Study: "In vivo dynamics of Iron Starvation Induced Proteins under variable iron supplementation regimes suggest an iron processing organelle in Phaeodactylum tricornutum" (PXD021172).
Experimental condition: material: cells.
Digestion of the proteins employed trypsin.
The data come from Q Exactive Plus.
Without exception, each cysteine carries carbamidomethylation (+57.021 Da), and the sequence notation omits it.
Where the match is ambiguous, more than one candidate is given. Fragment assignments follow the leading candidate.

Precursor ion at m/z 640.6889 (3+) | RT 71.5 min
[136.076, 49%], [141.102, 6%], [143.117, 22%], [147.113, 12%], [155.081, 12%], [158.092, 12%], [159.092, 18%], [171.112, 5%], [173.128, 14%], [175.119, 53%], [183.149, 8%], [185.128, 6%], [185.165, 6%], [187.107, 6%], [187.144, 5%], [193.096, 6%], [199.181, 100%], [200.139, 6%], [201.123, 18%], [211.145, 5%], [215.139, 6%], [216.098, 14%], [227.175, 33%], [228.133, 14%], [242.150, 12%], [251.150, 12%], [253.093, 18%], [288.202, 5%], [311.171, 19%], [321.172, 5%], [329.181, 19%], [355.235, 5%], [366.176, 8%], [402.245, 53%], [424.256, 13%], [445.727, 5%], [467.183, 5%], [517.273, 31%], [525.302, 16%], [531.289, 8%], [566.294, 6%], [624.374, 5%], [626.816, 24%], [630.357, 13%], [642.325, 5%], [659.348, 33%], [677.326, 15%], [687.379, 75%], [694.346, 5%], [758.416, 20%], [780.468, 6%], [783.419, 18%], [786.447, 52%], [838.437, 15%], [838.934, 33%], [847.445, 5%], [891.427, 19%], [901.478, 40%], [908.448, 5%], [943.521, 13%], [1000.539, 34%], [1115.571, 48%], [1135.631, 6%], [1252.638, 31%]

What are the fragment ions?
y1 175.119; y2 288.202; y3 402.245; y4 517.273; y5 630.357; y6 687.379; y7 786.447; y8 901.478; y9 1000.539; y10 1115.571; y11 1252.638; y11 2+ 626.816; y14 2+ 783.419; y15 2+ 847.445; b2 227.175; b3 355.235; y1-NH3 158.092; y15-H2O 2+ 838.437; y15-NH3 2+ 838.934; b4-H2O 424.256; a2 199.181; int GL-CO 143.117; int GL 171.112; int SL-CO 173.128; int NL-CO 200.139; int SL 201.123; int QS 216.098; int NL 228.133; int LQ 242.150; int LH 251.150; int HD 253.093; int LQS-H2O 311.171; int LQS 329.181; int LHD 366.176

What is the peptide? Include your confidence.
LLQSLLHDVDVGLDNLR
Chance of being right: 99%
Other candidates: n/a

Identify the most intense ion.
The peak at m/z 199.181 comes from a2, that is, the first 2 residues (LL), charge 1+, minus CO.

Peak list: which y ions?
y1, y2, y3, y4, y5, y6, y7, y8, y9, y10, y11, y14 and y15.